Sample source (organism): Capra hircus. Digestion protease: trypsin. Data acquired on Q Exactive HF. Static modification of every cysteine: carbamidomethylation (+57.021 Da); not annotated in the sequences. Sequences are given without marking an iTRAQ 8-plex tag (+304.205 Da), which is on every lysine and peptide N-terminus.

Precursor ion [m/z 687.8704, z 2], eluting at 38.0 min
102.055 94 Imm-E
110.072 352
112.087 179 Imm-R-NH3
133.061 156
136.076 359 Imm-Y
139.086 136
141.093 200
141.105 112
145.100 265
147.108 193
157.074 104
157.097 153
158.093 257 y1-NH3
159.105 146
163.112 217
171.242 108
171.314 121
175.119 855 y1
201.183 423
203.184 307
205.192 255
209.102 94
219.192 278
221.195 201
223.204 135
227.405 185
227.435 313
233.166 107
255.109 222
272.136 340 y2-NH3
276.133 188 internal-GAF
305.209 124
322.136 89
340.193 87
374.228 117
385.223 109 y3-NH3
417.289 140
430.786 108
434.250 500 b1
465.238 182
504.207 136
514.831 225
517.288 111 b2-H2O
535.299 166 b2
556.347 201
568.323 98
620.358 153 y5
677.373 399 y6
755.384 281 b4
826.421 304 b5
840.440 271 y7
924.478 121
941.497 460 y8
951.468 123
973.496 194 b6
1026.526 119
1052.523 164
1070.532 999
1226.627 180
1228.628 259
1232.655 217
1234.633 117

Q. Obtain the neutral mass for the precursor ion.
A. The expression (m/z − 1.00728) × 2 evaluates to 1373.726 Da.

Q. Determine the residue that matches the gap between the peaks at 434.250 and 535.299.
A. The observed gap, 101.049, agrees with the residue mass of threonine (T), 101.048.

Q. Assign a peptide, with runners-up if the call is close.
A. ETYGAFLNR
Match confidence: confident

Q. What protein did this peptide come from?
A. Exocyst complex component 7 (EXOC7, A0A452E5Q3), residues 666 to 674 (shared; other genes: 1).